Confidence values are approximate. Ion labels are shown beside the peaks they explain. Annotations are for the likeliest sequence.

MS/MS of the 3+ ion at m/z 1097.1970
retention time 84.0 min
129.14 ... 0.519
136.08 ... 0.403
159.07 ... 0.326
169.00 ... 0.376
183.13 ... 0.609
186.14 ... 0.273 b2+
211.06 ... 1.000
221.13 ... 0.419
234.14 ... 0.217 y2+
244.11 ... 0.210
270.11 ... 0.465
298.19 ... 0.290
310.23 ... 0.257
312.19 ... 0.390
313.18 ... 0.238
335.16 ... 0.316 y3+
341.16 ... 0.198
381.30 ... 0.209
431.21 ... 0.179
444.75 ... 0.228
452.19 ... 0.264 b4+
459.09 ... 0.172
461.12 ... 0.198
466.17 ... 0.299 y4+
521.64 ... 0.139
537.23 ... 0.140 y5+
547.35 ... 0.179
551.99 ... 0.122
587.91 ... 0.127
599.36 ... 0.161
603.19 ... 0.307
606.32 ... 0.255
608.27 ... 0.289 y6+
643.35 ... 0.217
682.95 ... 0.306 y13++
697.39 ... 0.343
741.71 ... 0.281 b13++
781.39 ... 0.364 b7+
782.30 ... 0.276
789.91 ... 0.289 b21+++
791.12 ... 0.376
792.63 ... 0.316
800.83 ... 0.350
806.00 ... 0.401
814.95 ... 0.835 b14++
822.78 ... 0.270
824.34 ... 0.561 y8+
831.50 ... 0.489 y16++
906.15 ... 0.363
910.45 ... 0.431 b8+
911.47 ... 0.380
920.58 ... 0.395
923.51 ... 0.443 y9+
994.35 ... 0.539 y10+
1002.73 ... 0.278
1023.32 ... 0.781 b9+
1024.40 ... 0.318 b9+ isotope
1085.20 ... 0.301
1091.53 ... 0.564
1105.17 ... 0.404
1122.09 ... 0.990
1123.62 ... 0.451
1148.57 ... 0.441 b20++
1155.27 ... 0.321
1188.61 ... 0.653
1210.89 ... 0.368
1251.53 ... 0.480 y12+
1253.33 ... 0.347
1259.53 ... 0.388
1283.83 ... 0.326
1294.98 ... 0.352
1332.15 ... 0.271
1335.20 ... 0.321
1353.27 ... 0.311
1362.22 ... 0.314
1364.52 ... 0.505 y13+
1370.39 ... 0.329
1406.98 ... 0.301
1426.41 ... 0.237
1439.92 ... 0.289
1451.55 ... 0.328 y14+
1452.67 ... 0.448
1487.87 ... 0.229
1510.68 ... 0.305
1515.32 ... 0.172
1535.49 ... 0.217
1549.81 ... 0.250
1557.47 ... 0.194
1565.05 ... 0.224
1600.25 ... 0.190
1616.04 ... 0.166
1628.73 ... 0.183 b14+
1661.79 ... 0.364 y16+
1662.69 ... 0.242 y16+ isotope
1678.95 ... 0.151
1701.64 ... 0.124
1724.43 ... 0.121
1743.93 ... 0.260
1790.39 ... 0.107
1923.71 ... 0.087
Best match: GQEHTIDELKQDSFPISLEQAVTDAAMTSK - very high
Theoretical neutral mass: 3288.5820 Da; Error: -3.9 ppm; Cleavages seen: 18 of 29; Protein: Microtubule-associated protein 2 (Map2, P20357); Protein positions: 484-513; Protein's organism: Mus musculus; Neutral mass: 3288.569 Da

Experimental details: The sample was sourced from Mus musculus. Recorded for this sample: strain: Swiss; material: brain synaptic membrane fraction; time: postnatal day 15; extract: co-immunoprecipitation, on-bead tryptic digest. The proteins underwent trypsin digestion. Instrument: Orbitrap Fusion (fragmentation by HCD). Fragment m/z values are accurate only to about 0.5.